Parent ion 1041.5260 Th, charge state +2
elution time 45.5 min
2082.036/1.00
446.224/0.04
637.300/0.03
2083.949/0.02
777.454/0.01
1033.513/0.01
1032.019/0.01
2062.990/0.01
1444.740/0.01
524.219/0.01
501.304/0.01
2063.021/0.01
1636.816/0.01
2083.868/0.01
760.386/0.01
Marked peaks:
- y4, 446.224
- y7 +SNI, 760.386
- b5, 501.304
- b7 +YL, 777.454
- b14, 1636.816
- precursor, 2082.036
Rank 1: KATSIYLNNWMSNIPDSK
Probability correct: 0.60
Close rivals: another sequence or form (confidence 0.40)
Measured neutral mass: 2081.037 Da

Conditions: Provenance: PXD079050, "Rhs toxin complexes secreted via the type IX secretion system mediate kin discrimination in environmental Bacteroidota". The sample is from Chryseobacterium nematophagum. Experimental condition: material: culture supernatant (secreted proteins); genotype: wild type; time: overnight culture; extract: TCA precipitation. Proteins were proteolysed with trypsin. Note that the instrument was timsTOF HT.